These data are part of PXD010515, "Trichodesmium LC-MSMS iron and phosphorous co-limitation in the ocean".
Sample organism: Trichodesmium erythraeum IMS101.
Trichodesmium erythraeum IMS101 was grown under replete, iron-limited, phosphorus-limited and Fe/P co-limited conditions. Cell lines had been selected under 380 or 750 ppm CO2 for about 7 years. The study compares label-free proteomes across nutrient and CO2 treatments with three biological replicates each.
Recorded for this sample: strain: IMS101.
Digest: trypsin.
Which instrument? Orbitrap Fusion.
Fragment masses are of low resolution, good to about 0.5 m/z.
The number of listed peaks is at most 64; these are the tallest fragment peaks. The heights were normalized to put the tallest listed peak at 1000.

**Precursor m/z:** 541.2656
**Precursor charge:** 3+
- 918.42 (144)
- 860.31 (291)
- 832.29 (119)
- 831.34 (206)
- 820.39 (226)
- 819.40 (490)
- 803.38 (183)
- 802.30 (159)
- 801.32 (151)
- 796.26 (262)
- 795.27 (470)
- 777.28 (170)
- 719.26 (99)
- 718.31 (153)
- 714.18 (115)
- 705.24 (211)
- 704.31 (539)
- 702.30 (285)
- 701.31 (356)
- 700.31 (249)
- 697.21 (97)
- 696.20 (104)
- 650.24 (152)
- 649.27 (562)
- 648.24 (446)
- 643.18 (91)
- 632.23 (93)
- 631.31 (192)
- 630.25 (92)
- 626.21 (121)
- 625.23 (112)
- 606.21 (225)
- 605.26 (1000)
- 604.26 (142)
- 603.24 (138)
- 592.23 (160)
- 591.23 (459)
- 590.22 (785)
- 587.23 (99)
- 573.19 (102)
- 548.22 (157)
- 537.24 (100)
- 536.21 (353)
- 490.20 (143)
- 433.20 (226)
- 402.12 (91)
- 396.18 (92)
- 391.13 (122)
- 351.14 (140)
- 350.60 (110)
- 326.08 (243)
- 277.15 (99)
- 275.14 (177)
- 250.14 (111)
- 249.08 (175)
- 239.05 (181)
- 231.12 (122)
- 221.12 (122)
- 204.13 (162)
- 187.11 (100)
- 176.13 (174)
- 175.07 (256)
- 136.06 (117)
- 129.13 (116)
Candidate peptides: {"QVGENDAIFGTVTDR": "very strong, 99%"}
Modifications: none
Monoisotopic mass: 1620.7744 Da
Precursor mass error: +0.4 ppm
Intensity explained: 25%
Cleavages seen: 7 of 14
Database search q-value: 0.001
Observed mass: 1620.775 Da
Marked peaks: {"175.07": "y1", "391.13": "y3", "396.18": "b4-H2O", "490.20": "y4 or y9^2+", "573.19": "y5-H2O", "605.26": "y11^2+", "625.23": "b6-H2O", "626.21": "b6-NH3", "630.25": "y6-H2O", "643.18": "b6", "648.24": "y6", "714.18": "b7", "795.27": "y7", "796.26": "y7 isotope"}